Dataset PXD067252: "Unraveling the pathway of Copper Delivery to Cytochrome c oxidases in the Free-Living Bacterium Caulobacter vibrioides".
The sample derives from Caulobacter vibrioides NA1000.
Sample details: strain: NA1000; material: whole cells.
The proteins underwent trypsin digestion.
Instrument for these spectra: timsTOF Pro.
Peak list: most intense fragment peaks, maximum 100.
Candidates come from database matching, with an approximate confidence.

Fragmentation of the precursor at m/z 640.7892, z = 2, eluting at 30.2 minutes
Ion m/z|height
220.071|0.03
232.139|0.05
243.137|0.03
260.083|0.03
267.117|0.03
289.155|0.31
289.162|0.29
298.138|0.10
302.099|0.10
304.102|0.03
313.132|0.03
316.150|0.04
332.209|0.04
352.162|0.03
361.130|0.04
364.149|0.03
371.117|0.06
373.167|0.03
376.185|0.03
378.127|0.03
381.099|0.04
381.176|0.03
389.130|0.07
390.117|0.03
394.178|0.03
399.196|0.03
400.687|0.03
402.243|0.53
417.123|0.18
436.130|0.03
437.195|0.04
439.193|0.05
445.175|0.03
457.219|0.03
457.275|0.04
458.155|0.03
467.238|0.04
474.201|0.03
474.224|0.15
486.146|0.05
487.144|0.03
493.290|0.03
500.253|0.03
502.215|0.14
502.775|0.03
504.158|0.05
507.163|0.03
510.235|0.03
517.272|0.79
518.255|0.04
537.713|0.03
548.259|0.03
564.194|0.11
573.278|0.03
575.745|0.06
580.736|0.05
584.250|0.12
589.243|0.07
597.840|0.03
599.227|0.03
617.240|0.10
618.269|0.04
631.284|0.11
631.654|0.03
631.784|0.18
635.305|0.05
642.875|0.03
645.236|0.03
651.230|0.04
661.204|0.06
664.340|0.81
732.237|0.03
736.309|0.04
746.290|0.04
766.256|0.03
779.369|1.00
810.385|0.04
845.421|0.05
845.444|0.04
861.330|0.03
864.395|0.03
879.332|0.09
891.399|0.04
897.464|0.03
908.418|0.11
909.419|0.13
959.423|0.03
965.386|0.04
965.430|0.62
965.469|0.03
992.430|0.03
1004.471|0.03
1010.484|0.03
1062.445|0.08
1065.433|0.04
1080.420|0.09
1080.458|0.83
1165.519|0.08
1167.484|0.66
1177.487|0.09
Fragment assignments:
| m/z | ion |
|---|---|
| 232.139 | y2 |
| 289.162 | y3 |
| 402.243 | y4 |
| 517.272 | y5 |
| 664.340 | y6 |
| 779.369 | y7 |
| 908.418 | y8 |
| 965.430 | y9 |
| 1080.458 | y10 |
| 1167.484 | y11 |
| 584.250 | y11++ |
| 316.150 | b3 |
| 373.167 | b4 |
| 502.215 | b5 |
| 617.240 | b6 |
| 879.332 | b8 |
| 992.430 | b9 |
| 500.253 | y5-NH3 |
| 381.176 | y7-H2O++ |
| 1062.445 | y10-H2O |
| 575.745 | y11-NH3++ |
| 298.138 | b3-H2O |
| 599.227 | b6-H2O |
| 746.290 | b7-H2O |
| 861.330 | b8-H2O |
| 589.243 | a6 |
| 631.784 | precursor-H2O++ |
| 302.099 | DGE internal |
| 376.185 | FDI internal |
| 378.127 | DFD internal |
| 389.130 | SDGE internal |
| 417.123 | DGED internal |
| 909.419 | y8 iso1 |
Top candidate: LSDGEDFDIGGR
Certainty: confident
Mods: none | Theoretical neutral mass: 1279.5681 Da | Species: Caulobacter vibrioides | Residues the ladder does not order: G11-R12